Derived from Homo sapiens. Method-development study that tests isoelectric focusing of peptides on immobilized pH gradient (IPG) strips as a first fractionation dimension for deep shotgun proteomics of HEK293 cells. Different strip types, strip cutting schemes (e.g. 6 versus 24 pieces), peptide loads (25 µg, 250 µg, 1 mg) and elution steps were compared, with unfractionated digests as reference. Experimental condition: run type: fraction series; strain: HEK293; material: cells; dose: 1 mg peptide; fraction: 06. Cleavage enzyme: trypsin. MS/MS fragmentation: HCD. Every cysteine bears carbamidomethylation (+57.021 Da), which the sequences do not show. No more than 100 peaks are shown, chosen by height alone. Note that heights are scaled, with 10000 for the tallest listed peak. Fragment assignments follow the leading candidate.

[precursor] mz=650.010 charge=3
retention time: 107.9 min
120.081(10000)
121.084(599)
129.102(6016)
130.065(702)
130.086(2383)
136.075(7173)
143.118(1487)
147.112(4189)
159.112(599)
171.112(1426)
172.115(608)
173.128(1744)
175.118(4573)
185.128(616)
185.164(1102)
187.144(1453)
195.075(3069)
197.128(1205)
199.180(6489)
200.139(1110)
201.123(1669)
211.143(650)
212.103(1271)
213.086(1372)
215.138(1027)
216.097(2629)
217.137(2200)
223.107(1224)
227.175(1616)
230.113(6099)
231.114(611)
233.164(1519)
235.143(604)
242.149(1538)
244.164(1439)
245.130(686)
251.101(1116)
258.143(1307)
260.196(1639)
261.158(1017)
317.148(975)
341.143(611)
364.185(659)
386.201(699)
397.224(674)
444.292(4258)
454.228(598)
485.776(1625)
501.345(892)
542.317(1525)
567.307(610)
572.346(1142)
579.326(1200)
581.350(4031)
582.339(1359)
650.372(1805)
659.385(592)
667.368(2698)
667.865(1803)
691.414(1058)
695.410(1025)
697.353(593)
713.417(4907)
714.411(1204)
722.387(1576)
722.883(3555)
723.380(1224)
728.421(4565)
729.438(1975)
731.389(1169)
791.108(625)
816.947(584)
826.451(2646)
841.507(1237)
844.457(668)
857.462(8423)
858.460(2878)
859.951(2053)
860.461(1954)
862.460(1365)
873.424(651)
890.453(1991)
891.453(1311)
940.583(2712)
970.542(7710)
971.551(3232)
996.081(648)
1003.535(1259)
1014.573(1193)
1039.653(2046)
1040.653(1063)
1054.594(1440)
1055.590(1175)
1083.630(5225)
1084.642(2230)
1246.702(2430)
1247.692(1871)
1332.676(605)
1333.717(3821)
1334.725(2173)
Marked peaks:
ion	m/z
imm. F	120.081
imm. F iso1	121.084
imm. Y	136.075
int GL-CO	143.118
int GL	171.112
y1	175.118
int LL-CO	199.180
b2-H2O	212.103
b2-NH3	213.086
int QS	216.097
int SY-CO	223.107
int LL	227.175
b2	230.113
b2 iso1	231.114
int LQ	242.149
int SY	251.101
int SGL	258.143
b3	317.148
int SYL	364.185
int QSGL	386.201
y4	444.292
y8++	485.776
y9++	542.317
y5	581.350
y11++	667.368
y11++ iso1	667.865
y12-H2O++	722.387
y12-NH3++	722.883
y12-NH3++ iso1	723.380
y6	728.421
y12++	731.389
y7	857.462
y7 iso1	858.460
y15++	859.951
y8	970.542
y8 iso1	971.551
y9	1083.630
y9 iso1	1084.642
y10	1246.702
y11	1333.717
y11 iso1	1334.725
Matches:
* TQSGLQSYLLQ[Deamidated]FHGLVR (confidence 99%)
Modifications: deamidation on Q11 | Elemental formula: C88H138N24O26 | Monoisotopic mass: 1947.0214 Da | Explained intensity: 59% | Backbone bonds with an ion: 12 of 16 | Species: Homo sapiens | Observed mass: 1947.008 Da